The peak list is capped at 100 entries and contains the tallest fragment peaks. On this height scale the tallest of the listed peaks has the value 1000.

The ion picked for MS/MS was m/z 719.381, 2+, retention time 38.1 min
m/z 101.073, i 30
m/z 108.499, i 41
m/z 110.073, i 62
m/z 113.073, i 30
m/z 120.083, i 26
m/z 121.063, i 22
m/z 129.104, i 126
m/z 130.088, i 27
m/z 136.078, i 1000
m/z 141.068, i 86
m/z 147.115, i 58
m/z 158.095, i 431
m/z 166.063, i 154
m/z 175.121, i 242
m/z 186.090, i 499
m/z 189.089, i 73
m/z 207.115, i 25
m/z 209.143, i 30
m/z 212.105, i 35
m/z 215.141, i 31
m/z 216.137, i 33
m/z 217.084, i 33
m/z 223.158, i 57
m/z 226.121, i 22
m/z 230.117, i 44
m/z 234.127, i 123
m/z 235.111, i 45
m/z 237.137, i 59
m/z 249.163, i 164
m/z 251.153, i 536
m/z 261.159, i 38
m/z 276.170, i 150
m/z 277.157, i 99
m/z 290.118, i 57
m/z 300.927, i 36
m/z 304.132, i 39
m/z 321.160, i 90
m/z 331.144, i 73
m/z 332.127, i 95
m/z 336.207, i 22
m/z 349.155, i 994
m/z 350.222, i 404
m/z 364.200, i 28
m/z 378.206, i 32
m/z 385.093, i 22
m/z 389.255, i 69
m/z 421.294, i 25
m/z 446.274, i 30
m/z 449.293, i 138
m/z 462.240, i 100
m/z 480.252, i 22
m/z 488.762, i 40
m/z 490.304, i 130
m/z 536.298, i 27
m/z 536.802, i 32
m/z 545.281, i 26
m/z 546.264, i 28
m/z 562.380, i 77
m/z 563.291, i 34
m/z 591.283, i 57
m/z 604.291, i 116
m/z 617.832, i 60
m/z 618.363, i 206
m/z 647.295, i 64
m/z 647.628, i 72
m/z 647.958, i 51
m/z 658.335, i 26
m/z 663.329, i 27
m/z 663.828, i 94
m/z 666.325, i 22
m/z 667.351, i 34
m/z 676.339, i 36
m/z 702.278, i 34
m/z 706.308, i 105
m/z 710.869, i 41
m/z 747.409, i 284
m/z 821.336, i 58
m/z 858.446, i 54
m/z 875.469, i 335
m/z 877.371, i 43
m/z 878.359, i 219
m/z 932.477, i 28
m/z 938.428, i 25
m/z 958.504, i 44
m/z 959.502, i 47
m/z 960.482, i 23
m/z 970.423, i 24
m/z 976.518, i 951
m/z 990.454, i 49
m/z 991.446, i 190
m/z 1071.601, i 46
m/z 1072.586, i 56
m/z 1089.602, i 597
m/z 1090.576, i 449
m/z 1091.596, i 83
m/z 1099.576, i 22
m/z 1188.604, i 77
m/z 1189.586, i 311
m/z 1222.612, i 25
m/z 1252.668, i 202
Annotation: 175.121 y1 +R, 276.170 y2 +T, 389.255 y3 +I, 490.304 y4 +T, 618.363 y5 +Q, 747.409 y6 +E, 875.469 y7 +Q, 976.518 y8 +T, 488.762 y8^2, 1089.602 y9 +L, 1252.668 y10 +Y, 186.090 b2 +NA, 349.155 b3 +Y, 462.240 b4 +L, 563.291 b5 +T, 858.446 y7-NH3, 958.504 y8-H2O, 480.252 y8-NH3^2, 1071.601 y9-H2O, 1072.586 y9-NH3, 536.298 y9-H2O^2, 617.832 y10-H2O^2, 331.144 b3-H2O, 332.127 b3-NH3, 545.281 b5-H2O, 546.264 b5-NH3, 158.095 a2, 321.160 a3, 710.869 parent-NH3^2, 207.115 int. AY-CO, 212.105 int. TQ-H2O, 215.141 int. LT, 230.117 int. TQ, 235.111 int. AY, 249.163 int. YL-CO, 277.157 int. YL, 378.206 int. YLT, 101.073 Q immonium, 136.078 Y immonium, 536.802 y9-H2O^2 isotope, 959.502 y8-H2O isotope
Peptide candidates:
1) NAYLTQEQTITR (0.99)
Elemental formula: C61H100N18O22; Monoisotopic mass: 1436.7260 Da; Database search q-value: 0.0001

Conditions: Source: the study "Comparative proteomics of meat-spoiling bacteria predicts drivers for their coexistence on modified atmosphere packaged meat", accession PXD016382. Cells lysed in 8 M urea by bead beating, reduced (DTT), alkylated (chloroacetamide), trypsin digested, desalted; nanoLC C18 50 min gradient on Q Exactive HF-X, DDA, HCD, positive mode, label-free quantification. Experimental condition: material: bacterial cells; medium: meat simulation medium; time: exponential growth phase. Proteolysis was carried out with trypsin. The spectra come from Q Exactive HF-X, and fragmentation was by HCD.